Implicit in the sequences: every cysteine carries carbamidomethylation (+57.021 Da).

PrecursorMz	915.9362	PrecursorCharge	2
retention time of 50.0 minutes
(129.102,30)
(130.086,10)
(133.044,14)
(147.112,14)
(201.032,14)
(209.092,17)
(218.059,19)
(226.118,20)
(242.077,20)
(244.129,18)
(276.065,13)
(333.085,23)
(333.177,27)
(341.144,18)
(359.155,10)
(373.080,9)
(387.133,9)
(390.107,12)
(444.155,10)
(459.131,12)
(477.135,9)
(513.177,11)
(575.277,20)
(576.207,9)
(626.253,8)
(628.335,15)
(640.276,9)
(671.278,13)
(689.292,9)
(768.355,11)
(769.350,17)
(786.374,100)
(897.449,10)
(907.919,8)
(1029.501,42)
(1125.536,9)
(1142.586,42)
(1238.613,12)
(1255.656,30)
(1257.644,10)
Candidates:
1. GCDGSVLLDKPNNQGEK	99%
Molecular formula: C74H123N23O29S | Precursor mass error: +0.0 ppm | Bond coverage: 11 of 16 | Neutral mass: 1829.858 Da
Ions assigned:
| m/z | ion |
|---|---|
| 147.112 | y1 |
| 333.177 | y3 |
| 575.277 | y5 |
| 786.374 | y7 |
| 1029.501 | y9 |
| 1142.586 | y10 |
| 1255.656 | y11 |
| 628.335 | y11^2+ |
| 218.059 | b2 |
| 333.085 | b3 |
| 390.107 | b4 |
| 477.135 | b5 |
| 576.207 | b6 |
| 689.292 | b7 |
| 129.102 | y1-H2O |
| 130.086 | y1-NH3 |
| 768.355 | y7-H2O |
| 769.350 | y7-NH3 |
| 897.449 | y8-NH3 |
| 459.131 | b5-H2O |
| 671.278 | b7-H2O |
| 1125.536 | b11-NH3 |
| 244.129 | internal DK |
| 276.065 | internal CD |
| 359.155 | internal DGSV |
| 133.044 | immonium C(cam) |

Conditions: The sample analysed here came from Arabidopsis thaliana. Protease: trypsin. Spectra from Q Exactive Plus, fragmentation method HCD.